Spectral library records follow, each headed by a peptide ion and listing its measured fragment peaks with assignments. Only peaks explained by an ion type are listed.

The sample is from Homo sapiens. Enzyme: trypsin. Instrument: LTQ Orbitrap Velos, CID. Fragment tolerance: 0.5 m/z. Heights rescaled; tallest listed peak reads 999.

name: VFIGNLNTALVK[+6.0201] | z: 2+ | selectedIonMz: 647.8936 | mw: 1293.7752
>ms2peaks
219.2 (109) = a2
247.3 (183) = b2
525.0 (933) = y10++
598.6 (222) = y11++
638.7 (999) = precursor-H2O++
651.6 (116) = y6
764.7 (152) = y7
878.7 (206) = y8
935.7 (708) = y9
936.7 (171) = y9 isotope
1048.8 (522) = y10
1049.8 (156) = y10 isotope
1142.7 (97) = b11
$$$$
Probability: 0.95

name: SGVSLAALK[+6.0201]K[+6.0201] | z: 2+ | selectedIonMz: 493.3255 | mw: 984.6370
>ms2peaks
244.3 (139) = b3
287.4 (88) = y2
372.0 (225) = y7++
400.6 (163) = y3
421.6 (464) = y8++
444.4 (101) = b5
449.9 (201) = y9++
471.6 (282) = y4
484.6 (798) = precursor-H2O++
542.5 (504) = y5
543.5 (121) = y5 isotope
586.5 (80) = b7
655.6 (290) = y6
681.5 (109) = b8-H2O
699.6 (110) = b8
742.7 (999) = y7
743.6 (219) = y7 isotope
$$$$
Probability: 0.99

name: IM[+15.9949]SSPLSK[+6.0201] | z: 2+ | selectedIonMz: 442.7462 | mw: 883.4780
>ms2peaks
244.3 (68) = b2-NH3
261.3 (175) = b2
386.5 (163) = y7++
434.0 (999) = precursor-H2O++
537.5 (76) = y5
624.5 (948) = y6
625.5 (156) = y6 isotope
771.5 (124) = y7
$$$$
Probability: 0.95

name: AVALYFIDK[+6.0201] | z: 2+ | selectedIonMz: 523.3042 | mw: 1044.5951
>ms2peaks
355.4 (144) = b4
691.5 (451) = y5
804.6 (236) = y6
875.6 (999) = y7
876.6 (147) = y7 isotope
$$$$
Probability: 0.98